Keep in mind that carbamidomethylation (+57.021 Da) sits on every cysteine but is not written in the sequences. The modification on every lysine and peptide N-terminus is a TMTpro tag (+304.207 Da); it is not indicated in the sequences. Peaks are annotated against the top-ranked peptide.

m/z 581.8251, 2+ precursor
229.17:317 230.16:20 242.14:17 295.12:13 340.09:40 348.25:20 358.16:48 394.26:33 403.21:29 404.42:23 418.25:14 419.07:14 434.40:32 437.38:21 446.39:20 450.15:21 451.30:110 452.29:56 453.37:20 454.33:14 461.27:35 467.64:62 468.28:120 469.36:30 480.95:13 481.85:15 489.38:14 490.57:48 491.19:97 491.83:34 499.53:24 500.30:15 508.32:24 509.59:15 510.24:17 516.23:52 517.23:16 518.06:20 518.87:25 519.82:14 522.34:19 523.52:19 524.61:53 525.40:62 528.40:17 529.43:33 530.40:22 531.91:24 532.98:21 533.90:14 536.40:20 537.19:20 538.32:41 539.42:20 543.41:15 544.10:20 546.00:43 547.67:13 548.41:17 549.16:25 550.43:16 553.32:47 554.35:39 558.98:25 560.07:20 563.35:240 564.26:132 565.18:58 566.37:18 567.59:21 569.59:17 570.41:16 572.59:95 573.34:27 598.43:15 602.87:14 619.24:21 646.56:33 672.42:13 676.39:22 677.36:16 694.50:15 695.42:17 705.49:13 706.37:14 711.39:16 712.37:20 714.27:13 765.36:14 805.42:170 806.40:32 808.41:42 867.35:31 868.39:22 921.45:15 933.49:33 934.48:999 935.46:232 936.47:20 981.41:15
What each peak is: y_2 +PL 229.17 | y_3 +E 358.16 | b_1 +W 491.19 | b_2 +Q 619.24 | b_4 +SV 805.42 | b_5 +E 934.48 | precursor-H2O 2+ 572.59 | b_4 iso1 806.40 | b_5 iso1 935.46
Leading candidate: WQSVEPL
Reliability: fairly confident
PTMs: only the fixed ones
Calculated mass: 1161.6355 Da
Matched intensity: 43%
Bond coverage: 4 of 6
Protein match: Thioredoxin-related transmembrane protein 4 (TMX4, Q9H1E5)
Neutral mass: 1161.636 Da
Residues the ladder does not order: S3-V4, P6-L7

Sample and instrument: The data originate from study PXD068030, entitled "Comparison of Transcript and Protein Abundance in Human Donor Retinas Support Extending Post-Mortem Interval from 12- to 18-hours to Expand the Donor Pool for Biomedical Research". Sample source (organism): Homo sapiens. Experimental condition: material: retina (macular punch inferior to fovea); mixed in multiplex: post-mortem interval 12 h and 18 h, 7 donors; fraction: high pH fraction 22% acetonitrile. Protein digestion was performed with trypsin. Run on Orbitrap Eclipse, fragmented with CID. Fragment tolerance: 0.5 m/z.